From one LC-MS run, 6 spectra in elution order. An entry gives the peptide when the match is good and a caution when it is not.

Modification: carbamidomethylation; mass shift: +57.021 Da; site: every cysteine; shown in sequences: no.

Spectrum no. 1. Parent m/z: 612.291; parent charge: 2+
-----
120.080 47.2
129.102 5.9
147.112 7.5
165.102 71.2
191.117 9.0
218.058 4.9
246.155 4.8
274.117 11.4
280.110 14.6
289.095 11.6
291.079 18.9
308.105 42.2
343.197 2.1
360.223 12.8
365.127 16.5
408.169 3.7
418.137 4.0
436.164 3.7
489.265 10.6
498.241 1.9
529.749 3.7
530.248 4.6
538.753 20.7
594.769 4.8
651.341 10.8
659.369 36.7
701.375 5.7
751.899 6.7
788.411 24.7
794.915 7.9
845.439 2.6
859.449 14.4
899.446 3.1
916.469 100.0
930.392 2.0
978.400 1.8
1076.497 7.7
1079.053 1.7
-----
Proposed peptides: no peptide assigned

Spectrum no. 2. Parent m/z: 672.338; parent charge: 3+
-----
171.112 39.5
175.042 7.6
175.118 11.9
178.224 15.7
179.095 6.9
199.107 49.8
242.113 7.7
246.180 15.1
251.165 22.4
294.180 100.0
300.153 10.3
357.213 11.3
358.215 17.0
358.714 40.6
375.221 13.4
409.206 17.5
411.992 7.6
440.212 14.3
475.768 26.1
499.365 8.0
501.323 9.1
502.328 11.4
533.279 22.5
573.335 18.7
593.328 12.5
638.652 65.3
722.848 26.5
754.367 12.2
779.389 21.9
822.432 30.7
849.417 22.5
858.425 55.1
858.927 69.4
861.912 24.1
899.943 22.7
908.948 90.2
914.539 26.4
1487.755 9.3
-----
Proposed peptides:
1. TPTGELSFDDKGDLKDFK selected as M+2 0.90
Explained intensity: 31% | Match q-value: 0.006
Assignments: 294.180: y2 +FK; 409.206: y3 +D; 822.432: y7; 475.768: y8++ +K; 533.279: y9++ +D; 199.107: b2 +TP; 300.153: b3 +T; 171.112: a2; 357.213: internal DLK

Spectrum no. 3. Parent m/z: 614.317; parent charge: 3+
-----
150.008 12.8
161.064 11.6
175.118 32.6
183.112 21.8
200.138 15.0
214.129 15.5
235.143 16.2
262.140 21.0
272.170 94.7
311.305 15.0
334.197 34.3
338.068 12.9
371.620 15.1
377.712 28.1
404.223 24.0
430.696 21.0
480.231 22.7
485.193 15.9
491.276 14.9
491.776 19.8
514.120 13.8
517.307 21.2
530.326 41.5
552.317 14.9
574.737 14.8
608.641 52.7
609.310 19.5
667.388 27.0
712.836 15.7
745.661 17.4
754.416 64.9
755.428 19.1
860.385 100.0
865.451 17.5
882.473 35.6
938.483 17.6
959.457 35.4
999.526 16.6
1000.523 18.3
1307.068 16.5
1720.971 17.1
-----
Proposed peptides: none found

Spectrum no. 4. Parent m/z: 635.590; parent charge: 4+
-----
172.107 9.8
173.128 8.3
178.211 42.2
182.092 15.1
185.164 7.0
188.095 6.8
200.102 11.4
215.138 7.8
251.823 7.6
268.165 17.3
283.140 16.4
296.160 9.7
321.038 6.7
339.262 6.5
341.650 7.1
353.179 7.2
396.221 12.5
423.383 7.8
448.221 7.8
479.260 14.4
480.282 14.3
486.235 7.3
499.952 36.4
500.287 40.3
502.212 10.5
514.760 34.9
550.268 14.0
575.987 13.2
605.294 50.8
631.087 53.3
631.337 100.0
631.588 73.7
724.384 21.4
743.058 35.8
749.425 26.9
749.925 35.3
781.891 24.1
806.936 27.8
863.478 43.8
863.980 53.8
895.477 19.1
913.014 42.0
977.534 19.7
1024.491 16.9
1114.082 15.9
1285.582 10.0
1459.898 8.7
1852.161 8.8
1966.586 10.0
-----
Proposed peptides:
1. QAIGSEEVIDVRPADLLKPE[Methyl]M[Oxidation]AK 0.30
2. other 0.70
Assignments: 605.294: y5; 480.282: y8++ +LLK; 749.425: y13++; 499.952: y13+++; 806.936: y14++ +D; 863.478: y15++ +I; 575.987: y15+++; 913.014: y16++ +V; 977.534: y17++ +E; 1114.082: y20++ +GSE; 743.058: y20+++; 200.102: b2 +QA; 182.092: b2-H2O; 296.160: b3-NH3; 353.179: b4-NH3; 1024.491: b10-H2O; 724.384: b14-H2O++; 781.891: b15-H2O++; 172.107: a2; 631.087: parent-H2O++++; 631.337: parent-NH3++++; 500.287: y13+++ M+1; 631.588: parent-NH3++++ M+1; 749.925: y13++ M+1; 863.980: y15++ M+1

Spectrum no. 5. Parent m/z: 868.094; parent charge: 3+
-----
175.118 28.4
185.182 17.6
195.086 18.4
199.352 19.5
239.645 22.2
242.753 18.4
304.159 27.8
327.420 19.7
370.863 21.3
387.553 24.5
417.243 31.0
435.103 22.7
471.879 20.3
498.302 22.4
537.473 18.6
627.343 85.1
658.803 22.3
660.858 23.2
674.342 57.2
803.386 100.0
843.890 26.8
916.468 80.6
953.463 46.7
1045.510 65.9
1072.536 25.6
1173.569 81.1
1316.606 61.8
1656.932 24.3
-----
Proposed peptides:
1. LRVEEPDNFTDIQEVE[Methyl]QEIER 0.35
2. LRVEEPDNFTDIQE[Methyl]VEQEIER 0.05
3. other 0.60
The doubt is over which residue is modified.
Assignments (first sequence): 175.118: y1 +R; 304.159: y2 +E; 417.243: y3 +I; 674.342: y5 +QE; 916.468: y7 +VE[Methyl]; 1045.510: y8 +E; 1173.569: y9 +Q; 498.302: b4; 627.343: b5 +E; 953.463: b8 +PDN; 1316.606: b11 +FTD; 658.803: b11++; 843.890: b14++ +IQE

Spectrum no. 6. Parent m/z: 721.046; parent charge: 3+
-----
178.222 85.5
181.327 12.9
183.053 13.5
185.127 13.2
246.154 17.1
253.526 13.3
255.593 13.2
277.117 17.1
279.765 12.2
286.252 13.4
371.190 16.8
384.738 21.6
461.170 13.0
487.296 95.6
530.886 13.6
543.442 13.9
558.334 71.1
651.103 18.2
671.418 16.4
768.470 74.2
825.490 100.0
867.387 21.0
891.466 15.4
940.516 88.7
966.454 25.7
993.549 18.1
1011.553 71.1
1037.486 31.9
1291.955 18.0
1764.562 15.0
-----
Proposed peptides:
1. EFLE[Methyl]NYGVAIADGPLAGLAAR 0.75
2. E[Methyl]FLENYGVAIADGPLAGLAAR 0.05
3. other 0.20
The doubt is over which residue is modified.
Assignments (first sequence): 246.154: y2 +AR; 487.296: y5 +GLA; 558.334: y6 +A; 671.418: y7 +L; 768.470: y8 +P; 384.738: y8++; 825.490: y9 +G; 940.516: y10 +D; 1011.553: y11 +A; 277.117: b2 +EF; 867.387: b7; 966.454: b8 +V; 1037.486: b9 +A; 993.549: y11-H2O; 185.127: internal AI; 371.190: internal LE[Methyl]N

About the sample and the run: Protease for the digest: trypsin. Instrument: Orbitrap Fusion Lumos, HCD.